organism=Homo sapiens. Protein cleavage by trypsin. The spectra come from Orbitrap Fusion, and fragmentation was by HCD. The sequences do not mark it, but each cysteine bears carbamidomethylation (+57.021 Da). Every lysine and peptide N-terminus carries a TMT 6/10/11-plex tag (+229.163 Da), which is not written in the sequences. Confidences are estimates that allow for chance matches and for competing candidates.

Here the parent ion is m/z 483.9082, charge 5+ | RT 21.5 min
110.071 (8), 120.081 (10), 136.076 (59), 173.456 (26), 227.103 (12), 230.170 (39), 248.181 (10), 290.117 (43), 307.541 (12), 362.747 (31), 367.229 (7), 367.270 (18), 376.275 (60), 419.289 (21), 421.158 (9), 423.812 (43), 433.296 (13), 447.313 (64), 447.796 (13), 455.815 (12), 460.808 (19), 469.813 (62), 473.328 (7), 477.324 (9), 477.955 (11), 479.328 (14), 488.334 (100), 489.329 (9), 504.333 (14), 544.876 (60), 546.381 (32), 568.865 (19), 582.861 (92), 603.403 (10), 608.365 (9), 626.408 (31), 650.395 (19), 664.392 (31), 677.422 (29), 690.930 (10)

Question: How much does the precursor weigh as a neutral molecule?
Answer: That works out to 2414.505 Da: (m/z − 1.00728) × 5.

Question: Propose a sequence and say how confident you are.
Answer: HKLTPEYLELKK
Confidence in the match: almost certain

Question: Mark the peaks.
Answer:
- y1, 376.28
- y2^2, 367.27
- y3^2, 423.81
- y4^2, 488.33
- y5^2, 544.88
- y6^2, 626.41
- y7^2, 690.93
- b1, 367.23
- b2^2, 362.75
- b3^2, 419.29
- b4^2, 469.81
- b6^2, 582.86
- b7^2, 664.39
- y4-H2O^2, 479.33
- b4-H2O^2, 460.81
- int. PE, 227.10
- imm H, 110.07
- imm Y, 136.08
- cleaved tag, 230.17

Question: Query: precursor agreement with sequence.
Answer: With a calculated m/z of 483.9087, the error comes to -1.1 ppm.

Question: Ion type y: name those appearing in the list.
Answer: y1, y2, y3, y4, y5, y6 and y7.